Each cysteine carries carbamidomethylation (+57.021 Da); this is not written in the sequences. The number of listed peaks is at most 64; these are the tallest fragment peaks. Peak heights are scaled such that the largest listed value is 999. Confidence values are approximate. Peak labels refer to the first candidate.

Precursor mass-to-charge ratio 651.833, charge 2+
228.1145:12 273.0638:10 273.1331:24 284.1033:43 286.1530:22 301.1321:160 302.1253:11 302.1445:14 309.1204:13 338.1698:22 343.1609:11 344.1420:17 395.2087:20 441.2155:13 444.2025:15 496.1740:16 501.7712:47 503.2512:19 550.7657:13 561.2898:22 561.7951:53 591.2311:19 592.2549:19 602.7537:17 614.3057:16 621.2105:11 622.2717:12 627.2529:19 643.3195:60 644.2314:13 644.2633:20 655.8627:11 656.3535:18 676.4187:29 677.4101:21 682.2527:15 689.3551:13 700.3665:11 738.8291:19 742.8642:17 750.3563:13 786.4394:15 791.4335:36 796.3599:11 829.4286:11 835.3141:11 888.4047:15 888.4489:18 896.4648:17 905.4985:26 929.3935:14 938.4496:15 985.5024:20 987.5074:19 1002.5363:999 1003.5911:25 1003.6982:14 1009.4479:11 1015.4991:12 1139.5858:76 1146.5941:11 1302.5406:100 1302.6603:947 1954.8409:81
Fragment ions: y5 676.4187, y6 +D 791.4335, y7 +N 905.4985, y8 +P 1002.5363, y8^2 501.7712, y9 +H 1139.5858, b2 +YH 301.1321, b5 +PND 627.2529, b7^2 +LF 444.2025, y2-NH3 286.1530, y7-NH3 888.4489, y8-NH3 985.5024, y9-H2O^2 561.2898, y9-NH3^2 561.7951, a2 273.1331, p-NH3^2 643.3195, p 1302.6603, int. NDL 343.1609, int. PNDLFL 700.3665
Candidates: {"YHPNDLFLQR": "confident"}
PTMs: none; Calculated monoisotopic mass: 1301.6517 Da; Cleavages seen: 6 of 9; Precursor neutral mass: 1301.651 Da; Order not fixed by the main ion series: L6-F7, L8-R10

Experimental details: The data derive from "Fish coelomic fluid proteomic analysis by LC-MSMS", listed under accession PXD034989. Sample details: organism: Oncorhynchus mykiss. Digestion of the proteins employed trypsin. Data acquired on timsTOF Pro.